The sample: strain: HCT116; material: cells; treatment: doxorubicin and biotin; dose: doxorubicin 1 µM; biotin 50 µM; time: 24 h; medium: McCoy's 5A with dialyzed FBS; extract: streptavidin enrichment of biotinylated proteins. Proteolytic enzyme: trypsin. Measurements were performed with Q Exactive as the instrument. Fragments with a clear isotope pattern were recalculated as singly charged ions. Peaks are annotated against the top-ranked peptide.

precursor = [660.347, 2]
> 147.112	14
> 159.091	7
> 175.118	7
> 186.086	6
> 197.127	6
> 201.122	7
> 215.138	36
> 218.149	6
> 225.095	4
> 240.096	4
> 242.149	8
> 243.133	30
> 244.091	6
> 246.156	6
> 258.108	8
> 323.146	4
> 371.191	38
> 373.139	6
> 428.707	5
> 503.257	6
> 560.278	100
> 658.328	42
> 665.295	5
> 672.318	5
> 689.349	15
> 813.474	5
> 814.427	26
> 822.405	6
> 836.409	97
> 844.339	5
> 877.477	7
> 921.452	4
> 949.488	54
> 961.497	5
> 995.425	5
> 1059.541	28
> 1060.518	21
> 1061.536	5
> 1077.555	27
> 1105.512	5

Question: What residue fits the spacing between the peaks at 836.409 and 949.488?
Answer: For a gap of 113.079, the match is leucine or isoleucine (L/I), with residue mass 113.084.

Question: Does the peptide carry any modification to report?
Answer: Modifications to report: none.

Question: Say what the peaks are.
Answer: {"y1": 147.112, "y2-NH3": 201.122, "a2": 215.138, "y2": 218.149, "int(EQ-H2O)": 240.096, "int(QL)": 242.149, "b2": 243.133, "int(QD)": 244.091, "int(EQ)": 258.108, "b3": 371.191, "y6-NH3": 672.318, "y6": 689.349, "y7": 836.409, "y8": 949.488, "y9-H2O": 1059.541, "y9-NH3": 1060.518, "y9": 1077.555}

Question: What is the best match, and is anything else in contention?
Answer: LEQLFQDEVAK
Certainty: 0.99
Also possible: none

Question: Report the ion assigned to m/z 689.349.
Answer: The ion y6 accounts for m/z 689.349: the last 6 residues (QDEVAK), charge 1+.

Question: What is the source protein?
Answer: Plectin (PLEC, Q15149), residues 2653 to 2663.

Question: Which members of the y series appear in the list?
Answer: y1, y2, y6, y7, y8 and y9.

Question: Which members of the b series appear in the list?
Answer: b2 and b3.